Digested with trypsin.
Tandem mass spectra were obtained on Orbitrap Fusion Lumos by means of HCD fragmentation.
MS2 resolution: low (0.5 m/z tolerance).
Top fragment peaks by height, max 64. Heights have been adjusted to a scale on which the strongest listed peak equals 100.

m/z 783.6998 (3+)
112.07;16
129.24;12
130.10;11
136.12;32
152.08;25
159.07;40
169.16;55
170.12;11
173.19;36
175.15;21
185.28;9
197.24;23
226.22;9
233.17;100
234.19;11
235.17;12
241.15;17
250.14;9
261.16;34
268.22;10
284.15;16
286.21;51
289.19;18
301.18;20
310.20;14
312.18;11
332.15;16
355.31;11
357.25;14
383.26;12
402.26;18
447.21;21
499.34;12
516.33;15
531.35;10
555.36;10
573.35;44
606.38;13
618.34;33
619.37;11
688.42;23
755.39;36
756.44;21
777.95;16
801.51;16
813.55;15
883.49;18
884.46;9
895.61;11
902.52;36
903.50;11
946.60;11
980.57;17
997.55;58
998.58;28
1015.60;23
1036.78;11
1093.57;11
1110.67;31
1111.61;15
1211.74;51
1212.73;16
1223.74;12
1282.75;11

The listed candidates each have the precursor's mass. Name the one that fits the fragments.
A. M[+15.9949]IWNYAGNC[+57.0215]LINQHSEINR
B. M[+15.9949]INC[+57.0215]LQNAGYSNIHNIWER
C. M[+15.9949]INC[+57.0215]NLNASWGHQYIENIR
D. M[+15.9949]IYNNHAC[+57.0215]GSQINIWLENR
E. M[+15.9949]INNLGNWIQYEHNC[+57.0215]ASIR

A, i.e. M[+15.9949]IWNYAGNC[+57.0215]LINQHSEINR. Count the b and y ions that match: 16 for A, 2 for B, 4 for C, 4 for D and 3 for E.

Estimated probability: 99%
Fragment ions:
m/z 233.17: a2
m/z 997.55: y8
m/z 159.07: imm. W
m/z 755.39: y6
m/z 261.16: b2
m/z 618.34: y5
m/z 136.12: imm. Y
m/z 1110.67: y9
m/z 998.58: y8 iso1
m/z 756.44: y6 iso1
m/z 175.15: y1
m/z 447.21: b3
m/z 402.26: y3
m/z 289.19: y2
m/z 883.49: y7
m/z 813.55: y14++
m/z 1111.61: y9 iso1
m/z 1223.74: y10
m/z 499.34: y8++
m/z 619.37: y5 iso1
m/z 531.35: y4
m/z 884.46: y7 iso1